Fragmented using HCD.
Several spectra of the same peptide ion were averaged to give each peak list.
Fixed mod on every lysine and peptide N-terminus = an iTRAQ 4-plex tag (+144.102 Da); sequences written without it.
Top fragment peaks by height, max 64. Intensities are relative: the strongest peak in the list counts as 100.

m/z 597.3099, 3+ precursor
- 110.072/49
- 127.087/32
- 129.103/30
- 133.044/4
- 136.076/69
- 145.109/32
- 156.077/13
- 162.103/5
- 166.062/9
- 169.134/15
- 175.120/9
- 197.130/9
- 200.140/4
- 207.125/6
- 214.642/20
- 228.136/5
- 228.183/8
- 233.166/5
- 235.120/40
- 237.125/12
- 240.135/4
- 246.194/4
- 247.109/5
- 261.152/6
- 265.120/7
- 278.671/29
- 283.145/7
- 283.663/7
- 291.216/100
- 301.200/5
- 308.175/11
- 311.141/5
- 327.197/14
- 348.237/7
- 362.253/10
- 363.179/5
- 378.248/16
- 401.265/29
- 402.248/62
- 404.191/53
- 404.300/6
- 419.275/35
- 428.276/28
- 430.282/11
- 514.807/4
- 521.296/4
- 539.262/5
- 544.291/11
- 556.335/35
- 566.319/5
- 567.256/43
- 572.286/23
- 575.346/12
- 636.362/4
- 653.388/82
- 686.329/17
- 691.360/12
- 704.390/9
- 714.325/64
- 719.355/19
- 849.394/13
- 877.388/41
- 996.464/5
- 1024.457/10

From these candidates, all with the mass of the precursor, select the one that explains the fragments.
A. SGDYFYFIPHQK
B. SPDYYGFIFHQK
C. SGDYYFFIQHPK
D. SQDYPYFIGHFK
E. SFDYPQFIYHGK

Pick A, SGDYFYFIPHQK.

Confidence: confident
Fragment annotation: y1 +K at 291.216, y2 +Q at 419.275, y3 +H at 556.335, y3++ at 278.671, y4 +P at 653.388, y4++ at 327.197, b3 +SGD at 404.191, b4 +Y at 567.256, b5 +F at 714.325, b6 +Y at 877.388, b7 +F at 1024.457, b10++ +IPH at 686.329, y2-H2O at 401.265, y2-NH3 at 402.248, y4-NH3 at 636.362, a4 at 539.262, a6 at 849.394, a7 at 996.464, int PH-CO at 207.125, int PH at 235.120, int YF-CO at 283.145, int YF at 311.141, int PHQ at 363.179, immonium H at 110.072, immonium Y at 136.076, intact tag at 145.109